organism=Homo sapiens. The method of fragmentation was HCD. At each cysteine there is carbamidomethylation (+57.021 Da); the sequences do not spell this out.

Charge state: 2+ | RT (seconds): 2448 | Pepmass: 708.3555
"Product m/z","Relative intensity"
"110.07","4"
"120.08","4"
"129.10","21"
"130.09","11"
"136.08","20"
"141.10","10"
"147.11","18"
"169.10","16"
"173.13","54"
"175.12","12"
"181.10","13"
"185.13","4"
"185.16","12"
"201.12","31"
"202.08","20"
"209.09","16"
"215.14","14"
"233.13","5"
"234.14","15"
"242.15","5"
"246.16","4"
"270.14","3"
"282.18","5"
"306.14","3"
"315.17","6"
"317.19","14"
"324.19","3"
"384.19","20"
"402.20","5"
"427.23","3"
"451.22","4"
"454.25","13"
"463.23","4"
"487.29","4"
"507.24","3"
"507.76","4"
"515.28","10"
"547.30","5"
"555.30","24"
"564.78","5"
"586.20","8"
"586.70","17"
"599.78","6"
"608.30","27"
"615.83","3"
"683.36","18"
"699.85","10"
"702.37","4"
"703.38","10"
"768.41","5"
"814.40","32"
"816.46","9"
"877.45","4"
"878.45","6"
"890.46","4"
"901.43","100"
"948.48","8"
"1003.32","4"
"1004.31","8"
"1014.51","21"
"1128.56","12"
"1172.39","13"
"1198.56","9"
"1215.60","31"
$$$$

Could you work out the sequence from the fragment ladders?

Precursor (2+) at m/z 708.3555: neutral mass 1414.696 Da.

Reading the y ions from the C-terminus, with water plus a proton (19.018) as the start:
y1 175.12: +156.10 = R
y2 246.16: +71.04 = A
y3 317.19: +71.03 = A
y4 454.25: +137.06 = H
y5 555.30: +101.05 = T
y6 683.36: +128.06 = Q
y7 814.40: +131.04 = M
y8 901.43: +87.03 = S
y9 1014.51: +113.08 = L/I
y10 1128.56: +114.05 = N
y11 1215.60: +87.04 = S
Last y -> MH+ (whole peptide): 200.10 = perhaps L/I + S, or T + V (order unknown)

The b series goes from the N-terminus, and its starting value is a proton (1.007):
b2 201.12: +200.11 = perhaps L/I + S, or T + V (order unknown)
b4 402.20: +201.08 = perhaps N + S (order unknown)
b5 515.28: +113.08 = L/I

What the steps support is [gap 200.11]SNLSMQTHAAR; they leave the rest open. Read L as L or I.

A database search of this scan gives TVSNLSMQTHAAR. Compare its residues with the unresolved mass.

- TV: calculated 200.116, observed 200.11
Calculated mass 1414.699 Da; observed 1414.696 Da.

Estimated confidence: secure
Assignments:
110.07,H immonium
173.13,a2
175.12,y1
201.12,b2
202.08,int SN
246.16,y2
270.14,b3-H2O
315.17,int SNL
317.19,y3
384.19,b4-H2O
402.20,b4
451.22,y8++
454.25,y4
507.76,y9++
515.28,b5
555.30,y5
564.78,y10++
599.78,y11-NH3++
608.30,y11++
683.36,y6
699.85,prec-NH3++
814.40,y7
901.43,y8
1014.51,y9
1128.56,y10
1198.56,y11-NH3
1215.60,y11